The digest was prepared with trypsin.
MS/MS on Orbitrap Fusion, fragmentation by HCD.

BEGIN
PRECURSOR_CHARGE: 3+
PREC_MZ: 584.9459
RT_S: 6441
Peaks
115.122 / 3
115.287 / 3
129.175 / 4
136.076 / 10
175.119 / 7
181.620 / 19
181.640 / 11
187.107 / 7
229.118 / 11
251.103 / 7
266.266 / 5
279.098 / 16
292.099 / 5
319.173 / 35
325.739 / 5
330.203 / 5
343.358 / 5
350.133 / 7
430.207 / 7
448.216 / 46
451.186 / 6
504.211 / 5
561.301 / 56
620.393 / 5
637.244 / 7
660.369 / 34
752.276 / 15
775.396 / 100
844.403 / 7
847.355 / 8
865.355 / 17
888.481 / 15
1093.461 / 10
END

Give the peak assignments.
175.12 y1
319.17 y3
448.22 y4
561.30 y5
660.37 y6
775.40 y7
888.48 y8
279.10 b2
350.13 b3
451.19 b4
637.24 b6
752.28 b7
865.36 b8
1093.46 b10
430.21 y4-H2O
504.21 b5-H2O
847.36 b8-H2O
251.10 a2
229.12 internal DL
136.08 immonium Y

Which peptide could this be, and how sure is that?
YDATADDLIDVIEGSR
Conf.: almost certain

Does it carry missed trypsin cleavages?
The peptide contains none.